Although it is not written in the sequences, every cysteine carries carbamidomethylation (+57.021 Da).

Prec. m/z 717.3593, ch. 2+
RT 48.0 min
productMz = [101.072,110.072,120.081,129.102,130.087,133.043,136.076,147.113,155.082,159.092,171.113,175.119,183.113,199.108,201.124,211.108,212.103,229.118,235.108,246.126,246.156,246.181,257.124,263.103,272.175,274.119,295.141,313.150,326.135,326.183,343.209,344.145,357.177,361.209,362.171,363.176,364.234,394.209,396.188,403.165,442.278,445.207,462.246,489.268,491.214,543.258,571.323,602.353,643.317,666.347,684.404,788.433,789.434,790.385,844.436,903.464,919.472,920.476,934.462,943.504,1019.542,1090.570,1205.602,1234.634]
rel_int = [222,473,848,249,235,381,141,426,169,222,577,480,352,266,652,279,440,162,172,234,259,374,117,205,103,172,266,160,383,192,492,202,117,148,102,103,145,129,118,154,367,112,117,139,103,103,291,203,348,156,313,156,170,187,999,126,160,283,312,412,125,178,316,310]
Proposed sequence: EVDFVCLEVPAR
Confidence: 0.99
Mods: only the fixed ones | Precursor error: +1.4 ppm | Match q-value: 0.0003 | Neutral mass: 1432.704 Da | Residues the ladder does not order: E1-V2
Identified fragments:
175.119 y1
246.156 y2
343.209 y3
442.278 y4
571.323 y5
684.404 y6
844.436 y7
943.504 y8
1090.570 y9
1205.602 y10
229.118 b2
344.145 b3
491.214 b4
326.183 y3-NH3
211.108 b2-H2O
326.135 b3-H2O
201.124 a2
235.108 int. DF-CO
263.103 int. DF
362.171 int. VDF
403.165 int. CLE
120.081 immonium F
133.043 immonium C(cam)

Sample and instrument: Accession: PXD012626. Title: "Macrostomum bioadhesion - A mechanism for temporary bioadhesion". The sample was sourced from Macrostomum lignano. Recorded for this sample: strain: DV1; material: tail tissue; extract: deglycosylated. The protease used was trypsin. Spectra were recorded on Q Exactive using HCD fragmentation.